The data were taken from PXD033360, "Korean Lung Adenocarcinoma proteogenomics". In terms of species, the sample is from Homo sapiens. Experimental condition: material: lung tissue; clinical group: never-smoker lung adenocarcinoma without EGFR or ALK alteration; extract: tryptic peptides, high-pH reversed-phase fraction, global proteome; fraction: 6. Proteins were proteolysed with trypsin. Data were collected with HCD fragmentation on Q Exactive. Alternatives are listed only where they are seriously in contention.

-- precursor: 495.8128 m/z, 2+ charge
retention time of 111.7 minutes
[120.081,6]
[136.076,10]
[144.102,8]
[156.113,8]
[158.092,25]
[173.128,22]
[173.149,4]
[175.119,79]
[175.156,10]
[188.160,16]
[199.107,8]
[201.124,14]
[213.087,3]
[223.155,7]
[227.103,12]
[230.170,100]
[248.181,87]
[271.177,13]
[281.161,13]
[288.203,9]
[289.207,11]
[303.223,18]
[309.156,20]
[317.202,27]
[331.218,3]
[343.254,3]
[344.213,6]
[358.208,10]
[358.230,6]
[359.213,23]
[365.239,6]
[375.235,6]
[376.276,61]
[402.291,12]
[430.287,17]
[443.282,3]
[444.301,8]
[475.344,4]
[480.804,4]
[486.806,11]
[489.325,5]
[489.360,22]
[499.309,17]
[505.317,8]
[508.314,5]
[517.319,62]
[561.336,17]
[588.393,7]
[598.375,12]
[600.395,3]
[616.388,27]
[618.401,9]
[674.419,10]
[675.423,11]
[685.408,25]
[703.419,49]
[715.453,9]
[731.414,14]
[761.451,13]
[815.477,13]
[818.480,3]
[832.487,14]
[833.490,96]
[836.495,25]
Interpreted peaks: y1 +R (175.12); y2 +L (288.20); y3 +S (375.24); y5 +SV (561.34); y6 +I (674.42); b1 +[TMT6plex]-S (317.20); b2 +I (430.29); b3 +S (517.32); b4 +V (616.39); b5 +S (703.42); y1-17 (158.09); y2-17 (271.18); y3-17 (358.21); b3-18 (499.31); b4-18 (598.38); b5-18 (685.41); a1 (289.21); a2 (402.29); a3 (489.33); a4 (588.39); a5 (675.42); p-18^2 (486.81); whole tag (230.17)
Proposed peptide: [TMT6plex]-SISVSLR [99%]
Calculated mass: 989.6072 Da | Matched intensity: 47% | Backbone bonds with an ion: 6 of 6 | Species: Homo sapiens | Neutral mass: 989.611 Da